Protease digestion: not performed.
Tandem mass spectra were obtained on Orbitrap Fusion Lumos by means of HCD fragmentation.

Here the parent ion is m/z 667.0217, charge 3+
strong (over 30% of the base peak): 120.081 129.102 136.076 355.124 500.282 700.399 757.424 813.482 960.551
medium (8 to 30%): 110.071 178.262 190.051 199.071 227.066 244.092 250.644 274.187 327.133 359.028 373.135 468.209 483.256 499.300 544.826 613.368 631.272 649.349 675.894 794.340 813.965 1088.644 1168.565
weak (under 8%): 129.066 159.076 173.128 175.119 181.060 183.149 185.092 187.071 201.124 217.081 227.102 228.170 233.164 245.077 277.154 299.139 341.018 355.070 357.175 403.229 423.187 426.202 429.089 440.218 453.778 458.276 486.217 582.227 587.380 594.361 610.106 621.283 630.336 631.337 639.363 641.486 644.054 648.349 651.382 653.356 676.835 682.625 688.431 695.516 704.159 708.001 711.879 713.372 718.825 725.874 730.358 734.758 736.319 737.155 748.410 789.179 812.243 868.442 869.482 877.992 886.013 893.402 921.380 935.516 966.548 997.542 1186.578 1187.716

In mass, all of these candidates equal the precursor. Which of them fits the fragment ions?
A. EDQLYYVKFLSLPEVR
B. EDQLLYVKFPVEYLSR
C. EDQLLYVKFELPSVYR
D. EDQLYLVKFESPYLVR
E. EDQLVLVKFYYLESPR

A fits best.

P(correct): 99%
Annotation:
- 120.081: Imm-F
- 136.076: Imm-Y
- 173.128: internal LS-28
- 175.119: y1
- 201.124: internal LS
- 217.081: a2
- 227.066: b2-18
- 227.102: internal PE
- 228.170: internal VK
- 244.092: internal DQ
- 245.077: b2
- 250.644: y4^2
- 274.187: y2
- 277.154: internal LY
- 299.139: internal YY-28
- 327.133: internal YY
- 355.124: b3-18
- 357.175: internal DQL
- 373.135: b3
- 403.229: y3
- 426.202: internal YYV
- 440.218: internal LYY
- 468.209: b4-18
- 483.256: y4-17
- 486.217: b4
- 500.282: y4
- 544.826: y9^2
- 594.361: y10^2
- 613.368: y5
- 631.272: b5-18
- 675.894: y11^2
- 700.399: y6
- 757.424: y12^2
- 794.340: b6-18
- 813.482: y7
- 813.965: y13^2
- 869.482: y14-17^2
- 877.992: y14^2
- 893.402: b7-18
- 935.516: y15^2
- 960.551: y8
- 1088.644: y9
- 1168.565: b9-18
- 1186.578: b9
- 1187.716: y10